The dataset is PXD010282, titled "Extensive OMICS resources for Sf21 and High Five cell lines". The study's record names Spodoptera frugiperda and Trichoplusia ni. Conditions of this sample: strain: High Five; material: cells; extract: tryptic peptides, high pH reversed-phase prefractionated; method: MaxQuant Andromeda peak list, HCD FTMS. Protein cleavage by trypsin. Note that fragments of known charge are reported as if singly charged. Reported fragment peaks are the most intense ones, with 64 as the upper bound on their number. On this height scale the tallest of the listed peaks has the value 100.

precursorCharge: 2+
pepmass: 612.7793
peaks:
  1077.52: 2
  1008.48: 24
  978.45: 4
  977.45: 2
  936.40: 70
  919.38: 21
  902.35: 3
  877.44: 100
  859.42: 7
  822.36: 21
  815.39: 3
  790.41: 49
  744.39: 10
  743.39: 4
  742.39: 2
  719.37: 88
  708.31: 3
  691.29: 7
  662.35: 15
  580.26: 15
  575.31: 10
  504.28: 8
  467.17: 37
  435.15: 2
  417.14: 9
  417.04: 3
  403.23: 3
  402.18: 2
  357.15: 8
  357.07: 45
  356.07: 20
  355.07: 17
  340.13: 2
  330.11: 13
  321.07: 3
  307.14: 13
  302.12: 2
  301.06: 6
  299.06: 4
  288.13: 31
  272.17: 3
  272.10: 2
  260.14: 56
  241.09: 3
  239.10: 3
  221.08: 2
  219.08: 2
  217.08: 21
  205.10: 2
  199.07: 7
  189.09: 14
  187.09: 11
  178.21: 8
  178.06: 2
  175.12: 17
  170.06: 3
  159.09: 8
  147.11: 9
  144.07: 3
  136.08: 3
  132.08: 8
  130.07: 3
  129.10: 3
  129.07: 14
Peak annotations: y1 = 175.12, y3 = 403.23, y4 = 504.28, y5 = 575.31, y6 = 662.35, y7 = 719.37, y8 = 790.41, y9 = 877.44, y10 = 1008.48, b2 = 217.08, b4 = 435.15, y9-18 = 859.42, b2-18 = 199.07, b3-18 = 330.11, b4-18 = 417.14, a2 = 189.09, internal AG = 129.07, internal MS = 219.08
Top hit: DTMSAGSATLDR, probability 0.99
Modified residues: none | Formula: C47H81N15O21S | Calculated monoisotopic mass: 1223.5452 Da | Error: -1.0 ppm | Cleavages seen: 9 of 11 | Observed mass: 1223.544 Da | Order not fixed by the main ion series: D1-T2, L10-D11